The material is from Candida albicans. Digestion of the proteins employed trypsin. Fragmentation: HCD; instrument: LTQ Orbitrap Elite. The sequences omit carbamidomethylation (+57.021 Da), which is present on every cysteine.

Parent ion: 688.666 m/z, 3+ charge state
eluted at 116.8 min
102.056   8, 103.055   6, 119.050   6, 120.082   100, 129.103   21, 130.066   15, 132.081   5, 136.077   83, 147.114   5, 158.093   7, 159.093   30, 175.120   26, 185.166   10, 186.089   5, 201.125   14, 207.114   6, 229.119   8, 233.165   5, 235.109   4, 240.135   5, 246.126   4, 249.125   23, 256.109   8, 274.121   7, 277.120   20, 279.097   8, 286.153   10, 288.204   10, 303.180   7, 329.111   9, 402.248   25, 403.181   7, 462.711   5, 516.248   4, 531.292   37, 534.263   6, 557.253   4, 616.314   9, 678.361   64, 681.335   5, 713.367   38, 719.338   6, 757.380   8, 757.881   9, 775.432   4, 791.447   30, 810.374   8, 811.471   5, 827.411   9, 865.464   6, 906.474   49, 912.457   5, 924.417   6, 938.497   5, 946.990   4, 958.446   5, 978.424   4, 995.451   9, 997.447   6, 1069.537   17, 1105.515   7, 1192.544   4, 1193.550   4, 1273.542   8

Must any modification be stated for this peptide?
No, none to report.

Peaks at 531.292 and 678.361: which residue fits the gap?
The observed gap, 147.069, agrees with the residue mass of phenylalanine (F), 147.068.

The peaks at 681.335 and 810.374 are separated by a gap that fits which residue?
The peaks are 129.039 apart, matching glutamate (E) with residue mass 129.043.

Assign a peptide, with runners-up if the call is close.
FEKEFENAYDLFEVQR
Match confidence: almost certain, 99%
Also possible: none in contention

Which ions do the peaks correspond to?
175.120 (y1), 303.180 (y2), 402.248 (y3), 531.292 (y4), 678.361 (y5), 791.447 (y6), 906.474 (y7), 1069.537 (y8), 277.120 (b2), 534.263 (b4), 681.335 (b5), 810.374 (b6), 924.417 (b7), 462.711 (b7^2), 995.451 (b8), 1273.542 (b10), 158.093 (y1-NH3), 286.153 (y2-NH3), 516.248 (b4-H2O), 978.424 (b8-NH3), 249.125 (a2), 186.089 (int. NA), 201.125 (int. DL-CO), 207.114 (int. AY-CO), 229.119 (int. DL), 235.109 (int. AY), 279.097 (int. YD), 102.056 (immonium E), 120.082 (immonium F), 136.077 (immonium Y)

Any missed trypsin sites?
Missed after K3; count 1.

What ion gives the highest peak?
The ion immonium F gives the peak at m/z 120.082; it corresponds to the immonium ion of phenylalanine.

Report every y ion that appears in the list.
y1, y2, y3, y4, y5, y6, y7 and y8.

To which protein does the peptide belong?
Cytochrome c oxidase subunit 6, mitochondrial (COX6, A0A1D8PH08), residues 57 to 72.